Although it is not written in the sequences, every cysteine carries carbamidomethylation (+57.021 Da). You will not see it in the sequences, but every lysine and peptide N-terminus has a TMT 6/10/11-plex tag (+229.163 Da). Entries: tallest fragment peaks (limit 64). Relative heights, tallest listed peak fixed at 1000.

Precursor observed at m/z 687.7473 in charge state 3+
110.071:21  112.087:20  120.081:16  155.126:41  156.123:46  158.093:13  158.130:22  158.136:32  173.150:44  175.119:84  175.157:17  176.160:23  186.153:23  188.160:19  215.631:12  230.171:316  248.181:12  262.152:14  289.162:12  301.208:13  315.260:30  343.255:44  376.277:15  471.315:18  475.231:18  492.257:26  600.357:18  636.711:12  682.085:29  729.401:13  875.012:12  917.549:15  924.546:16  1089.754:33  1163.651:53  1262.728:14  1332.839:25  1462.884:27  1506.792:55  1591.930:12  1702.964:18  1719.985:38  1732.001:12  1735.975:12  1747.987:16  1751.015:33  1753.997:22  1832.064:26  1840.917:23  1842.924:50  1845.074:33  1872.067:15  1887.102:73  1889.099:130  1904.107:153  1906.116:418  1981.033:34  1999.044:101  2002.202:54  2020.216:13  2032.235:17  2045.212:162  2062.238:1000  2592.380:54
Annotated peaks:
y1	175.119
y2	262.152
y5	1089.754
y7	1332.839
b1	343.255
b2	471.315
b3	600.357
b4	729.401
y1-NH3	158.093
a1	315.260
R-NH3 immonium	112.087
tag ion	230.171
Best hit: LQEENEKLKSR
Certainty: strong, 90%
Mods: only the fixed ones
Molecular formula: C81[13C]12H160N21[15N]3O27
Mass error: +0.1 ppm
Intensity explained: 17%
Backbone bonds with an ion: 7 of 10
Protein's organism: Homo sapiens

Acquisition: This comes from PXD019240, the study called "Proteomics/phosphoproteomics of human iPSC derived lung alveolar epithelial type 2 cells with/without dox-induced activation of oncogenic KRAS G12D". Organism of origin: Homo sapiens. Conditions of this sample: strain: iPSC line with NKX2-1 GFP and SFTPC tdTomato reporters; material: iPSC-derived alveolar epithelial type 2 cells; genotype: doxycycline-inducible KRAS G12D in AAVS1; extract: whole proteome; tmt mix: doxycycline vs vehicle. Digestion: trypsin. Spectra were acquired on Q Exactive HF-X. Fragment m/z values are singly charged equivalents where a charge could be assigned, and as recorded otherwise.